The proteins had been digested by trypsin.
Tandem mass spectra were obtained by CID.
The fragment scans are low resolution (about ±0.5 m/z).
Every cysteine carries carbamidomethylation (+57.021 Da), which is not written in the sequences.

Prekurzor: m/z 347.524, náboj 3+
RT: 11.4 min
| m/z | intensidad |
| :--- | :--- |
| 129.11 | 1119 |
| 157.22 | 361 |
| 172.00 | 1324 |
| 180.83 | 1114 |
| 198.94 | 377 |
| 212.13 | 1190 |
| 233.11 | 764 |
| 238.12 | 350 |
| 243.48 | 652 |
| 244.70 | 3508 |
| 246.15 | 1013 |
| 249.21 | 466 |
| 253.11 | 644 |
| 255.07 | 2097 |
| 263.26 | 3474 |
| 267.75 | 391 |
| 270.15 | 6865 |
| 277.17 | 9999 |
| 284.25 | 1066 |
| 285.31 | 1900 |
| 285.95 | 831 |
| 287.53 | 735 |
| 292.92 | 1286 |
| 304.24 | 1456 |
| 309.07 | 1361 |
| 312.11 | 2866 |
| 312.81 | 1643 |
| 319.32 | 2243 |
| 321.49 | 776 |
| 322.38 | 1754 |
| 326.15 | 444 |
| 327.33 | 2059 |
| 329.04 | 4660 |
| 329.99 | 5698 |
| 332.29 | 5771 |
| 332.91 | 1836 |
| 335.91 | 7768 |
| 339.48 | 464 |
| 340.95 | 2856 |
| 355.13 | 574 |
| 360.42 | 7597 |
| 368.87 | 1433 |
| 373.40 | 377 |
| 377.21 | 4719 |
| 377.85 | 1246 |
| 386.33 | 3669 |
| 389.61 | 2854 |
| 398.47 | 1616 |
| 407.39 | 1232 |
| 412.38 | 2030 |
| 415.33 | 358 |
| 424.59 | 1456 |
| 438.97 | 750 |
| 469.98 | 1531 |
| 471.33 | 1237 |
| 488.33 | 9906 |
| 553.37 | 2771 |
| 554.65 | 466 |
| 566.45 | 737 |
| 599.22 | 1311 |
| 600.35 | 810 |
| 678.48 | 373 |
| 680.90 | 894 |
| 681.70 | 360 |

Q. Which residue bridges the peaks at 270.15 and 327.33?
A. It works out to 57.18, which fits glycine (G) (residue mass 57.02).

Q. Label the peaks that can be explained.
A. b5++ (277.17) | y4 (488.33) | y3 (360.42) | b2 (270.15) | b6-H2O++ (332.29) | y7++ (386.33) | y4++ (244.70) | b5 (553.37) | b3 (327.33) | b7++ (398.47) | a1 (129.11) | y3++ (180.83) | y2 (246.15) | y1-H2O (157.22)

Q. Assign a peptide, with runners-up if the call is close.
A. RLGPEQNAR
Estimated confidence: near certain, 98%
Other contenders: n/a